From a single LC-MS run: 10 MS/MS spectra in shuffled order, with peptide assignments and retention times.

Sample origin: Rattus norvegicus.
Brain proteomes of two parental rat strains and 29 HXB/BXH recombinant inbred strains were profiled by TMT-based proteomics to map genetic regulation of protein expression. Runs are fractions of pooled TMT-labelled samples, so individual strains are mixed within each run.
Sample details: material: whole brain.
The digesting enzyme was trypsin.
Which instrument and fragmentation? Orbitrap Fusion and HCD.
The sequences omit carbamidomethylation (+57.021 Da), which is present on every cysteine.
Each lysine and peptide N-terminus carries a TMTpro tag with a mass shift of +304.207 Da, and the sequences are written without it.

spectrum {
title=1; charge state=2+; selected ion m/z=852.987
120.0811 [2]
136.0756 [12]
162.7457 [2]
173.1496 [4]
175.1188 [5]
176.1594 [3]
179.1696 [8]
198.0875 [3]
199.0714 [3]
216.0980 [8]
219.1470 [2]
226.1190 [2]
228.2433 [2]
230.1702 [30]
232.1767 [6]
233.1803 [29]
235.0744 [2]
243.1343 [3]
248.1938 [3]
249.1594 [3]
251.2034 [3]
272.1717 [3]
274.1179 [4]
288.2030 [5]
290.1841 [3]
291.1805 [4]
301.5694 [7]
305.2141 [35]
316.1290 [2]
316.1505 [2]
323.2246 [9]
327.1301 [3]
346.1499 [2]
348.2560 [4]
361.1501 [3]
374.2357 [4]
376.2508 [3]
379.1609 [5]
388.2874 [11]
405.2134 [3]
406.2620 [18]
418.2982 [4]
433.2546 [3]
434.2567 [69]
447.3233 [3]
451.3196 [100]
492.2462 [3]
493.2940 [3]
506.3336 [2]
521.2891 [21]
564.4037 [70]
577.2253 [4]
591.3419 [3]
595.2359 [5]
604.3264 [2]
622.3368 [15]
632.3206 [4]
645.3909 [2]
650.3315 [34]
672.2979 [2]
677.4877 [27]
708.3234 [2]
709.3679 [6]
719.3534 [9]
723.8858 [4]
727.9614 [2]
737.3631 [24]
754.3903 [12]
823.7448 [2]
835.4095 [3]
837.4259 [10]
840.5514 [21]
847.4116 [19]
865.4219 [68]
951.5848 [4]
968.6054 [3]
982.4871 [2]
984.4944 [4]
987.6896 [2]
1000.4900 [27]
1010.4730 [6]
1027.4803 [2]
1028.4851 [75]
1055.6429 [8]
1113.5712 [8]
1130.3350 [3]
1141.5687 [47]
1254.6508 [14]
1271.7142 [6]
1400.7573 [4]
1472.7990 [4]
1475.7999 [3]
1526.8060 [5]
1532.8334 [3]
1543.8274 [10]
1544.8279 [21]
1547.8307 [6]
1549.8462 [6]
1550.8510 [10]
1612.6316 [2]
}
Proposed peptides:
1. ESESQYILK (prob. 99%)
Explained peaks: 136.08 -> Y immonium | 198.09 -> internal SQ-H2O | 216.10 -> internal SQ | 305.21 -> tag ion | 361.15 -> internal SQY-H2O | 379.16 -> internal SQY | 405.21 -> internal QYI | 406.26 -> a1 | 434.26 -> b1 | 451.32 -> y1 | 492.25 -> internal SQYI | 493.29 -> a2 | 521.29 -> b2 | 564.40 -> y2 | 622.34 -> a3 | 632.32 -> b3-H2O | 650.33 -> b3 | 677.49 -> y3 | 709.37 -> a4 | 719.35 -> b4-H2O | 737.36 -> b4 | 837.43 -> a5 | 840.55 -> y4 | 847.41 -> b5-H2O | 865.42 -> b5 | 951.58 -> y5-NH3 | 968.61 -> y5 | 1000.49 -> a6 | 1010.47 -> b6-H2O | 1028.49 -> b6 | 1055.64 -> y6 | 1113.57 -> a7 | 1141.57 -> b7 | 1254.65 -> b8 | 1271.71 -> y8
Elution time: 43.1 minutes

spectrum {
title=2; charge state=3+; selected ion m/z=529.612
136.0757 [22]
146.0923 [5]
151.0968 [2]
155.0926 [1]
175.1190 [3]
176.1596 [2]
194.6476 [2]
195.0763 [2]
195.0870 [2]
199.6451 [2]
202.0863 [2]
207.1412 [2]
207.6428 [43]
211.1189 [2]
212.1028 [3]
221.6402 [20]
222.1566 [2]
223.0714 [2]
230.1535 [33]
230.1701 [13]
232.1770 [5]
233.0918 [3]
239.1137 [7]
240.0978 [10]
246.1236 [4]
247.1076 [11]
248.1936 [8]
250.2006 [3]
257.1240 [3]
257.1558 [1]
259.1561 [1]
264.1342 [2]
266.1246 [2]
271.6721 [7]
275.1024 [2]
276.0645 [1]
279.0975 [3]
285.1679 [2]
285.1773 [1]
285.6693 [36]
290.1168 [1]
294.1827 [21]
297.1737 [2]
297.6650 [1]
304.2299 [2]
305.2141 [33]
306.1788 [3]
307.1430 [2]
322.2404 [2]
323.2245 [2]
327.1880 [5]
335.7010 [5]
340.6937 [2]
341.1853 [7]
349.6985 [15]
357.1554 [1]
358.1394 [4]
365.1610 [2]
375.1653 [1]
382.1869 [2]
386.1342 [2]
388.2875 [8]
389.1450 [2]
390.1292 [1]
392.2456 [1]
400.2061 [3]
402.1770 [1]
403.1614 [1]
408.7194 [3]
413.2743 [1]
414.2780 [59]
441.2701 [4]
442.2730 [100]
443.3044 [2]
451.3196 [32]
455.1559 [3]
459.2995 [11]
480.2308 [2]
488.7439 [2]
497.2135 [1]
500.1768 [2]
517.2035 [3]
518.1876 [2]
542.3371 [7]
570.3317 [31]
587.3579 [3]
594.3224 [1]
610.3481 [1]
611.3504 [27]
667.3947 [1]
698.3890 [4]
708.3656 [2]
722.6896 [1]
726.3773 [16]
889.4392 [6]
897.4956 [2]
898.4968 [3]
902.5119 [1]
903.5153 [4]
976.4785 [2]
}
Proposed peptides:
1. HQQYDCK (prob. 99%)
Explained peaks: 136.08 -> Y immonium | 221.64 -> b1 2+ | 257.12 -> internal QQ | 276.06 -> internal DC | 279.10 -> internal YD | 285.67 -> b2 2+ | 297.67 -> y2-NH3 2+ | 305.21 -> tag ion | 306.18 -> y2 2+ | 340.69 -> b3-H2O 2+ | 341.19 -> b3-NH3 2+ | 349.70 -> b3 2+ | 414.28 -> a1 | 442.27 -> b1 | 451.32 -> y1 | 480.23 -> b5-NH3 2+ | 488.74 -> b5 2+ | 542.34 -> a2 | 570.33 -> b2 | 594.32 -> y2-NH3 | 611.35 -> y2 | 698.39 -> b3 | 708.37 -> y3-H2O | 726.38 -> y3 | 889.44 -> y4 | 976.48 -> b5
Elution time: 10.3 minutes

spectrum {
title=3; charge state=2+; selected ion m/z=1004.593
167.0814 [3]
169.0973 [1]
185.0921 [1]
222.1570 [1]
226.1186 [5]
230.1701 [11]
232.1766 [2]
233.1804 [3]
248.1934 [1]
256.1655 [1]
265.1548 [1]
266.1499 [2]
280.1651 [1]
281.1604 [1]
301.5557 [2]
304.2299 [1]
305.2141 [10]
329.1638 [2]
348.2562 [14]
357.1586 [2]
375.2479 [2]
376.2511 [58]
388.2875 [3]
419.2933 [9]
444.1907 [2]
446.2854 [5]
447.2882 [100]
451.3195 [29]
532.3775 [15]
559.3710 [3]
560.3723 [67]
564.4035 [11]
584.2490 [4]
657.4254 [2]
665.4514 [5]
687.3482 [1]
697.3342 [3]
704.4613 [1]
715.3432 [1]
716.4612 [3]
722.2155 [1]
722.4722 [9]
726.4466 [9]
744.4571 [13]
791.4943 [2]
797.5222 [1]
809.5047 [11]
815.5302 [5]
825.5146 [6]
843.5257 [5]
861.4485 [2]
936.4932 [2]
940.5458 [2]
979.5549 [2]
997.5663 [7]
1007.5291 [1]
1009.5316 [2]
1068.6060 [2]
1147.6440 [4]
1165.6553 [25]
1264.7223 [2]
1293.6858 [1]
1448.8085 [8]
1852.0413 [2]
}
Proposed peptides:
1. AALPSVPAGMSGTLK (prob. 99%)
Explained peaks: 167.08 -> internal PS-H2O | 169.10 -> internal PA | 185.09 -> internal PS | 226.12 -> internal PAG | 305.21 -> tag ion | 348.26 -> a1 | 357.16 -> internal PAGM | 376.25 -> b1 | 419.29 -> a2 | 444.19 -> internal PAGMS | 447.29 -> b2 | 451.32 -> y1 | 532.38 -> a3 | 560.37 -> b3 | 564.40 -> y2 | 657.43 -> b4 | 665.45 -> y3 | 704.46 -> y4-H2O | 716.46 -> a5 | 722.47 -> y4 | 726.45 -> b5-H2O | 744.46 -> b5 | 791.49 -> y5-H2O | 809.50 -> y5 | 815.53 -> a6 | 825.51 -> b6-H2O | 843.53 -> b6 | 940.55 -> y6 | 979.55 -> y7-H2O | 997.57 -> y7 | 1068.61 -> y8 | 1147.64 -> y9-H2O | 1165.66 -> y9 | 1264.72 -> y10 | 1448.81 -> y12
Elution time: 65.5 minutes

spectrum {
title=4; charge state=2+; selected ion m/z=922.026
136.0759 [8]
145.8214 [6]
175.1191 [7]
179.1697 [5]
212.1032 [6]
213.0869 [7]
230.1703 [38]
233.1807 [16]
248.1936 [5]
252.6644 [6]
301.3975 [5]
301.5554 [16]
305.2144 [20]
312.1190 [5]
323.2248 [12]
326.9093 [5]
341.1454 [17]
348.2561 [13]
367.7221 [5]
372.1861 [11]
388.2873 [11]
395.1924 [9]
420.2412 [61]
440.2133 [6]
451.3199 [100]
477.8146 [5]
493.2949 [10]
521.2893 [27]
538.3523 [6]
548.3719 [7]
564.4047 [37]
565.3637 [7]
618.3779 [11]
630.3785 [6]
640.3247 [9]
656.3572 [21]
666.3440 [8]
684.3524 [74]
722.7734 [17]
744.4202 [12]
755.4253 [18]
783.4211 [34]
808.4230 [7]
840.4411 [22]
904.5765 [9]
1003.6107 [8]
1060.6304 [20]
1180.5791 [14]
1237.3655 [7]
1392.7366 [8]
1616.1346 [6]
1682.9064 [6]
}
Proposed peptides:
1. DTYVGPNEVLK (prob. 99%)
Explained peaks: 136.08 -> Y immonium | 212.10 -> internal PN | 305.21 -> tag ion | 341.15 -> internal PNE | 420.24 -> b1 | 440.21 -> internal PNEV | 451.32 -> y1 | 493.29 -> a2 | 521.29 -> b2 | 564.40 -> y2 | 656.36 -> a3 | 666.34 -> b3-H2O | 684.35 -> b3 | 755.43 -> a4 | 783.42 -> b4 | 840.44 -> b5 | 1003.61 -> y6 | 1060.63 -> y7 | 1180.58 -> b8 | 1392.74 -> b10
Elution time: 50.1 minutes

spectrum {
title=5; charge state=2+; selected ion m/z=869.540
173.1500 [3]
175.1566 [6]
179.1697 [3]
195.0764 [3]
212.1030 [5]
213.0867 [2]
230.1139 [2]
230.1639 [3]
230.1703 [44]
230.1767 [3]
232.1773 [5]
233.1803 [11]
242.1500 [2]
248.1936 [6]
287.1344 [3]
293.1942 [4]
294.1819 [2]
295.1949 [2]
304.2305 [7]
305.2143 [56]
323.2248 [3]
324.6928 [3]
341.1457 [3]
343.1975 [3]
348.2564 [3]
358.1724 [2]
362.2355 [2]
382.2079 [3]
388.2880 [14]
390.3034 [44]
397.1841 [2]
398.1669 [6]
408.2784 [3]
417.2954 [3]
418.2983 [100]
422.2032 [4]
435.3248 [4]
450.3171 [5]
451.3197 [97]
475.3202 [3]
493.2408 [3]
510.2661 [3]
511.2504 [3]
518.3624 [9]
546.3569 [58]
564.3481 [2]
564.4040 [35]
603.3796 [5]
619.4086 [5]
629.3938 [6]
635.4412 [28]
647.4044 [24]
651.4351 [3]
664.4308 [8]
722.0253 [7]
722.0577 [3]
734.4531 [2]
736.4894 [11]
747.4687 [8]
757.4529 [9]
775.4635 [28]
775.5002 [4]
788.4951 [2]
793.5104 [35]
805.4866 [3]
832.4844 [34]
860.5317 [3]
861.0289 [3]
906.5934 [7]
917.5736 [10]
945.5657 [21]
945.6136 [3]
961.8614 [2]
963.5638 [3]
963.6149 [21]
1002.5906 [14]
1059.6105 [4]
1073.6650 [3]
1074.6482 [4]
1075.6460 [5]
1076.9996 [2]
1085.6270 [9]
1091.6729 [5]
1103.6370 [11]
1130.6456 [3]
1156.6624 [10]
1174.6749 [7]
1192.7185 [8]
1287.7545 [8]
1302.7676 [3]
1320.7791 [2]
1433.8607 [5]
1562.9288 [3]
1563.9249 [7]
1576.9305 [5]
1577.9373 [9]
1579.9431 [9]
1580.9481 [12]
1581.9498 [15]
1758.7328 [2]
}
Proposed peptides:
1. LQTQGLGTALK (prob. 99%)
Explained peaks: 212.10 -> internal QT-H2O | 230.11 -> internal QT | 287.13 -> internal TQG | 305.21 -> tag ion | 343.20 -> internal LGTA | 358.17 -> internal QTQ | 390.30 -> a1 | 418.30 -> b1 | 451.32 -> y1 | 518.36 -> a2 | 546.36 -> b2 | 564.40 -> y2 | 619.41 -> a3 | 629.39 -> b3-H2O | 635.44 -> y3 | 647.40 -> b3 | 736.49 -> y4 | 747.47 -> a4 | 757.45 -> b4-H2O | 775.46 -> b4 | 775.50 -> y5-H2O | 793.51 -> y5 | 832.48 -> b5 | 860.53 -> parent-H2O 2+ | 861.03 -> parent-NH3 2+ | 906.59 -> y6 | 917.57 -> a6 | 945.57 -> b6 | 945.61 -> y7-H2O | 963.61 -> y7 | 1002.59 -> b7 | 1073.67 -> y8-H2O | 1074.65 -> y8-NH3 | 1075.65 -> a8 | 1085.63 -> b8-H2O | 1091.67 -> y8 | 1103.64 -> b8 | 1156.66 -> b9-H2O | 1174.67 -> b9 | 1192.72 -> y9 | 1287.75 -> b10 | 1302.77 -> y10-H2O | 1320.78 -> y10
Elution time: 54.3 minutes

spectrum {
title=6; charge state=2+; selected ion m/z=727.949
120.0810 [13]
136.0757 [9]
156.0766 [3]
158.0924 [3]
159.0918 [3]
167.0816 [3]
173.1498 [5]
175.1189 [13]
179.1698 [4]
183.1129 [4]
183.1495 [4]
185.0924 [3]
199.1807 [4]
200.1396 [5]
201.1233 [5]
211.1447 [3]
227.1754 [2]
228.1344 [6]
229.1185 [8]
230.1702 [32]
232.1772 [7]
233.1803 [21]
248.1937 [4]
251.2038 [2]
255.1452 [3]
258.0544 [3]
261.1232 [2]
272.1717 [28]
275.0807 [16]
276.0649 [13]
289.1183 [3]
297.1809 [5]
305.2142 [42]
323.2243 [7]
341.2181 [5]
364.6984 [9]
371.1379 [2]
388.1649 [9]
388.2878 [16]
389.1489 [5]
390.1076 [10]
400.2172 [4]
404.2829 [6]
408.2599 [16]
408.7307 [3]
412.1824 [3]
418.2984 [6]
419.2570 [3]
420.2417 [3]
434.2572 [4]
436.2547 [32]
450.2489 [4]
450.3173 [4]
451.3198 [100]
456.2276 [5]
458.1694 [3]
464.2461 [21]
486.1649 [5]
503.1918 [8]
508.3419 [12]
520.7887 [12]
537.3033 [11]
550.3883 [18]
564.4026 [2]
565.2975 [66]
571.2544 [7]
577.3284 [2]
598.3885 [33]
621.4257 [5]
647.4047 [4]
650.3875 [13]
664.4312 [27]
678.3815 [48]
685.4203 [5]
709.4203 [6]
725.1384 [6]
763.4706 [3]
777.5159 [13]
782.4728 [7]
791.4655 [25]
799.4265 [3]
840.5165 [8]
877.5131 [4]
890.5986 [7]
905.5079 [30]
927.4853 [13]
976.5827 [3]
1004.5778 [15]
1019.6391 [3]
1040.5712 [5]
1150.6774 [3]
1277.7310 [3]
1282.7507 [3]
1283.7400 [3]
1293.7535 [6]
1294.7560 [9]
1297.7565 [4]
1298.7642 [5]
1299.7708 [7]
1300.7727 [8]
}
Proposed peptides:
1. MEILNVK (prob. 99%)
Explained peaks: 199.18 -> internal IL-CO | 200.14 -> internal LN-CO | 227.18 -> internal IL | 228.13 -> internal LN | 305.21 -> tag ion | 341.22 -> internal ILN | 408.26 -> a1 | 436.25 -> b1 | 451.32 -> y1 | 537.30 -> a2 | 550.39 -> y2 | 565.30 -> b2 | 647.40 -> y3-NH3 | 650.39 -> a3 | 664.43 -> y3 | 678.38 -> b3 | 763.47 -> a4 | 777.52 -> y4 | 791.47 -> b4 | 877.51 -> a5 | 890.60 -> y5 | 905.51 -> b5 | 976.58 -> a6 | 1004.58 -> b6 | 1019.64 -> y6
Elution time: 60.8 minutes

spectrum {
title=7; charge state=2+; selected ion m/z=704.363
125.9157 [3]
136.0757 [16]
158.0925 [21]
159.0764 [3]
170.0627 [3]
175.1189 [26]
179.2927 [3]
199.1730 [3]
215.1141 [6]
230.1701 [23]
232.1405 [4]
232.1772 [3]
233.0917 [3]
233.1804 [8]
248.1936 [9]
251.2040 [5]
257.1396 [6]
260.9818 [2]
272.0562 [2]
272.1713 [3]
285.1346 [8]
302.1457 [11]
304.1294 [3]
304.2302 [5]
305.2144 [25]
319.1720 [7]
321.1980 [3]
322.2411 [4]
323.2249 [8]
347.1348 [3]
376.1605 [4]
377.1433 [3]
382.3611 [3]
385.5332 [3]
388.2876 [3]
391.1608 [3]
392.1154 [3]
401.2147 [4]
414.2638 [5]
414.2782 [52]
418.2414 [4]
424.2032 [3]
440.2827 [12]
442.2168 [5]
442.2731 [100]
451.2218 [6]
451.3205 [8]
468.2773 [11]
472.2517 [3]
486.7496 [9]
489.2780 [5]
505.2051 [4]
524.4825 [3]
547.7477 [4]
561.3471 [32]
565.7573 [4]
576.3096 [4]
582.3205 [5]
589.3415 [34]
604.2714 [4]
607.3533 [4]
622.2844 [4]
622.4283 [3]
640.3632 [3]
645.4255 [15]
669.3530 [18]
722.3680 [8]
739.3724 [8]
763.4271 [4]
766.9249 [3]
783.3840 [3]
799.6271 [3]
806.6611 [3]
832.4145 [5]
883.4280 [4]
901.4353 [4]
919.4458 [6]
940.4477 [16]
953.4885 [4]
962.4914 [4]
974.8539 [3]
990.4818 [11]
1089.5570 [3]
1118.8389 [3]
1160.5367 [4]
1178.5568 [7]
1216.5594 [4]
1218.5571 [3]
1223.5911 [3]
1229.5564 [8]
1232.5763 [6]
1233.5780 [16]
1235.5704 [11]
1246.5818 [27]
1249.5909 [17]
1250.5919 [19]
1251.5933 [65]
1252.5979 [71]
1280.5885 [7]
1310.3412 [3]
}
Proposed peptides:
1. YGGSYSAVSGR (prob. 99%)
Explained peaks: 136.08 -> Y immonium | 158.09 -> y1-NH3 | 175.12 -> y1 | 215.11 -> y2-NH3 | 232.14 -> y2 | 302.15 -> y3-NH3 | 305.21 -> tag ion | 319.17 -> y3 | 401.21 -> y4-NH3 | 418.24 -> y4 | 440.28 -> a1 | 442.22 -> y9 2+ | 468.28 -> b1 | 472.25 -> y5-NH3 | 489.28 -> y5 | 576.31 -> y6 | 582.32 -> b3 | 669.35 -> b4 | 739.37 -> y7 | 832.41 -> b5 | 883.43 -> y9 | 901.44 -> b6-H2O | 919.45 -> b6 | 940.45 -> y10 | 962.49 -> a7 | 990.48 -> b7 | 1089.56 -> b8
Elution time: 17.7 minutes

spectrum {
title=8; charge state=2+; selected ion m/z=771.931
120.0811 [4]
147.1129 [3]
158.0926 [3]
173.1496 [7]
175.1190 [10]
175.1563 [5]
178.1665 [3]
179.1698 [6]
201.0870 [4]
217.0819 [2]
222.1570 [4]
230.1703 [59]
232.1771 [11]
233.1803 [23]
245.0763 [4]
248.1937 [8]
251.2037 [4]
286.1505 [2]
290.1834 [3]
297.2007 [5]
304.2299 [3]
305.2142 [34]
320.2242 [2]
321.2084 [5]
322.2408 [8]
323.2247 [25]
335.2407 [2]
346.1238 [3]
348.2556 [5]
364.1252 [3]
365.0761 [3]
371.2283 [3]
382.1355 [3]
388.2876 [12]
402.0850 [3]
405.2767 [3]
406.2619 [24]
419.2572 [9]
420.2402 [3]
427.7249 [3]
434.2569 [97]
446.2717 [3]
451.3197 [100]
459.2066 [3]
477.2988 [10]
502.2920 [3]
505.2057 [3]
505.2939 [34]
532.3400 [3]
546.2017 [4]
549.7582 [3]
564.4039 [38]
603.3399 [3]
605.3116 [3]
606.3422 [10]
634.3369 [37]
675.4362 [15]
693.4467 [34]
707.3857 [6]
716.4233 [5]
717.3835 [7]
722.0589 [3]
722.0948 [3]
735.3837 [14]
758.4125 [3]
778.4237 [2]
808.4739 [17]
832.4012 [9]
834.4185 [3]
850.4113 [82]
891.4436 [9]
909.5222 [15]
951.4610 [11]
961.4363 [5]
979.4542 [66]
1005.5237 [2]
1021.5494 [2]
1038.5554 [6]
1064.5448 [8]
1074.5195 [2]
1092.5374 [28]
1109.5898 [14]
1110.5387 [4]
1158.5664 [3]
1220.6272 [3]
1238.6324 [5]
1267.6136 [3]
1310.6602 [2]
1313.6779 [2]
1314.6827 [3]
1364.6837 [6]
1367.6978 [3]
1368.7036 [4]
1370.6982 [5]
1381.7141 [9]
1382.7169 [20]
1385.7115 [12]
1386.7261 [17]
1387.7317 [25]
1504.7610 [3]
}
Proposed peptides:
1. EAETDEIK (prob. 99%)
Explained peaks: 201.09 -> internal AE | 217.08 -> internal TD | 245.08 -> internal DE | 305.21 -> tag ion | 346.12 -> internal ETD | 406.26 -> a1 | 434.26 -> b1 | 451.32 -> y1 | 459.21 -> internal TDEI | 477.30 -> a2 | 505.29 -> b2 | 564.40 -> y2 | 606.34 -> a3 | 634.34 -> b3 | 675.44 -> y3-H2O | 693.45 -> y3 | 707.39 -> a4 | 735.38 -> b4 | 808.47 -> y4 | 832.40 -> b5-H2O | 850.41 -> b5 | 909.52 -> y5 | 951.46 -> a6 | 961.44 -> b6-H2O | 979.45 -> b6 | 1038.56 -> y6 | 1064.54 -> a7 | 1074.52 -> b7-H2O | 1092.54 -> b7
Elution time: 24.6 minutes

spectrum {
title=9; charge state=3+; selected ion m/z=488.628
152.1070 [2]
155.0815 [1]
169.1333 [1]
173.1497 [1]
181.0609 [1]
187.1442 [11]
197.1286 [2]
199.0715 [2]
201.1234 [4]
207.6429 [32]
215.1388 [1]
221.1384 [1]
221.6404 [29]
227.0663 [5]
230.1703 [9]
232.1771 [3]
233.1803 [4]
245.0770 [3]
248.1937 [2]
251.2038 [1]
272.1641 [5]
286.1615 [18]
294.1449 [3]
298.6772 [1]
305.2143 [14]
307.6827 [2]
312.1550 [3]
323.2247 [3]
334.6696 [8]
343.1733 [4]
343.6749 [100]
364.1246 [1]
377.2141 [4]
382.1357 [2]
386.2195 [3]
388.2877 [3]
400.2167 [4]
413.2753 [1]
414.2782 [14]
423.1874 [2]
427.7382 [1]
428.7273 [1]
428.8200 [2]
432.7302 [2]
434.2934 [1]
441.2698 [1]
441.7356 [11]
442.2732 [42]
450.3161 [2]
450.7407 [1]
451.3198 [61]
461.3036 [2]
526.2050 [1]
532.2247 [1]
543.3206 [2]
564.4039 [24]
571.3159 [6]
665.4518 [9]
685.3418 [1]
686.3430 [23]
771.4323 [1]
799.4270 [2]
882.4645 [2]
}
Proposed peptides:
1. HEDLTIK (prob. 99%)
Explained peaks: 187.14 -> internal LT-CO | 197.13 -> internal LT-H2O | 215.14 -> internal LT | 221.64 -> b1 2+ | 227.07 -> internal ED-H2O | 245.08 -> internal ED | 286.16 -> b2 2+ | 305.21 -> tag ion | 334.67 -> b3-H2O 2+ | 343.67 -> b3 2+ | 400.22 -> b4 2+ | 414.28 -> a1 | 434.29 -> y1-NH3 | 441.74 -> b5-H2O 2+ | 442.27 -> b1 | 450.74 -> b5 2+ | 451.32 -> y1 | 543.32 -> a2 | 564.40 -> y2 | 571.32 -> b2 | 665.45 -> y3 | 686.34 -> b3 | 771.43 -> a4 | 799.43 -> b4 | 882.46 -> b5-H2O
Elution time: 27.1 minutes

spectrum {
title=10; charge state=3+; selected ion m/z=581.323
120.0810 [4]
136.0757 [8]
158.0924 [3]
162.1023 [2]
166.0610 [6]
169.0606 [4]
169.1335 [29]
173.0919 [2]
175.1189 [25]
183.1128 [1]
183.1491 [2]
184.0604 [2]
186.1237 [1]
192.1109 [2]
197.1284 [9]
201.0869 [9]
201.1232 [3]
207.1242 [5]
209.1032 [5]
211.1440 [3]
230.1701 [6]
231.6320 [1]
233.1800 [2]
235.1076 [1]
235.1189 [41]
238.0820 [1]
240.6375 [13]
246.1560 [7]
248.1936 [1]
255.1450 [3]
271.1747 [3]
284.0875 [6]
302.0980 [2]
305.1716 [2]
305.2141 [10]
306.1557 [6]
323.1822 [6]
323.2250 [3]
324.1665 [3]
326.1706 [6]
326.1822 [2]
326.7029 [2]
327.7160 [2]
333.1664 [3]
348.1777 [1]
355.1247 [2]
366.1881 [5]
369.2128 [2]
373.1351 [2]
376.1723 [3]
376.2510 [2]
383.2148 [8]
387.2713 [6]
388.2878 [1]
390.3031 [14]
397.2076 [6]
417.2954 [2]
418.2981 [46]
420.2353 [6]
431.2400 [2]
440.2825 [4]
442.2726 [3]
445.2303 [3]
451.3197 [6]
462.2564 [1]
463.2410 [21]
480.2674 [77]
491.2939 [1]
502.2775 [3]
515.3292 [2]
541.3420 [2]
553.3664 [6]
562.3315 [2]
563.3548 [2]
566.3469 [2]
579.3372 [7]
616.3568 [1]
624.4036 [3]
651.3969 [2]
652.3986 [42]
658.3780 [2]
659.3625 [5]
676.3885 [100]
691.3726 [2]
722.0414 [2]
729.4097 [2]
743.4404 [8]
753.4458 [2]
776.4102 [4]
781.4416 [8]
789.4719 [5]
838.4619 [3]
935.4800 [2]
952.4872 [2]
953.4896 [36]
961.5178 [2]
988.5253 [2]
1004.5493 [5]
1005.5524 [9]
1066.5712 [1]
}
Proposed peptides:
1. LYAEGDIPVPHAR (prob. 99%)
Explained peaks: 136.08 -> Y immonium | 158.09 -> y1-NH3 | 169.13 -> internal PV-CO | 173.09 -> internal AE-CO | 175.12 -> y1 | 183.15 -> internal IP-CO | 192.11 -> y3 2+ | 197.13 -> internal PV | 201.09 -> internal AE | 207.12 -> internal PH-CO | 209.10 -> internal HA | 211.14 -> internal IP | 235.11 -> internal YA | 235.12 -> internal PH | 240.64 -> y4 2+ | 246.16 -> y2 | 284.09 -> internal EGD-H2O | 302.10 -> internal EGD | 305.21 -> tag ion | 306.16 -> internal PHA | 326.17 -> internal DIP | 366.19 -> y3-NH3 | 373.14 -> internal AEGD | 383.21 -> y3 | 390.30 -> a1 | 418.30 -> b1 | 431.24 -> internal PVPH | 462.26 -> y4-H2O | 463.24 -> y4-NH3 | 480.27 -> y4 | 502.28 -> internal PVPHA | 553.37 -> a2 | 563.35 -> b2-H2O | 579.34 -> y5 | 624.40 -> a3 | 652.40 -> b3 | 659.36 -> y6-NH3 | 676.39 -> y6 | 753.45 -> a4 | 781.44 -> b4 | 789.47 -> y7 | 838.46 -> b5 | 935.48 -> b6-H2O | 953.49 -> b6 | 961.52 -> y9 | 1066.57 -> b7
Elution time: 46.8 minutes